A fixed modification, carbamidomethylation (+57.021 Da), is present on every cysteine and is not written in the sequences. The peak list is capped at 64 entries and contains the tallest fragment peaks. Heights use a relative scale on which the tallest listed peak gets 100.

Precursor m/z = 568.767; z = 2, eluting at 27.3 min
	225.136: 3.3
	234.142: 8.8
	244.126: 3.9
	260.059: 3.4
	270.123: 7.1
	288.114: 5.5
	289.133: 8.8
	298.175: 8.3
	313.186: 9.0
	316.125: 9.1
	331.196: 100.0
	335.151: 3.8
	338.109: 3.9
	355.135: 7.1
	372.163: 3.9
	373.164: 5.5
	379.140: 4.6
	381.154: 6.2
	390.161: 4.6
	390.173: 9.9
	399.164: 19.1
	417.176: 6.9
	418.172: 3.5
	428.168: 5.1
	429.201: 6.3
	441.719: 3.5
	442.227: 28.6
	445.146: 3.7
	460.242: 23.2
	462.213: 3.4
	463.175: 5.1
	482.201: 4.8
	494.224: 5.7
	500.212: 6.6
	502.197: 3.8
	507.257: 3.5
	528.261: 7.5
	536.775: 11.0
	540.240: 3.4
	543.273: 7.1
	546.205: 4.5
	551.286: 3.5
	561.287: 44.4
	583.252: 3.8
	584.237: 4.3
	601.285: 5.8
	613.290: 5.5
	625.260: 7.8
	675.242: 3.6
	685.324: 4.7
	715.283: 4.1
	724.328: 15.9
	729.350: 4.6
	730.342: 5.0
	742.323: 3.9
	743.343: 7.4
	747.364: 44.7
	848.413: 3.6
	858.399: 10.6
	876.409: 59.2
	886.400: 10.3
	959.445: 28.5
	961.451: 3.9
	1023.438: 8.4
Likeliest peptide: LM(ox)EWTEPSK (prob. 0.99)
Matched intensity: 62% | Bond coverage: 7 of 8 | Protein: Leukocyte elastase inhibitor (LOC113059422, A0A6P6LGF5) | Location: 290-298 | Precursor neutral mass: 1135.519 Da | Residues the ladder does not order: S8-K9
Peak annotations: y2 (234.14), y3-H2O (313.19), y3 (331.20), b3-H2O (372.16), b3 (390.17), EWT-H2O internal (399.16), EWT internal (417.18), y4-H2O (442.23), y4 (460.24), y5-H2O (543.27), y5 (561.29), y6-H2O (729.35), y6-NH3 (730.34), y6 (747.36), y7-H2O (858.40), y7 (876.41), y8-CH4SO (959.45), y8 (1023.44)

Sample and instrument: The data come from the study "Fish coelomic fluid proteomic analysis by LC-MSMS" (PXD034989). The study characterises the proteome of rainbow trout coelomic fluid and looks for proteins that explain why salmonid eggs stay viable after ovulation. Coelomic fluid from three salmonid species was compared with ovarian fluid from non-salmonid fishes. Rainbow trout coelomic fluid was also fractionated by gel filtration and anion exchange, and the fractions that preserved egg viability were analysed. The digest was prepared with trypsin. Tandem mass spectra were obtained on timsTOF Pro.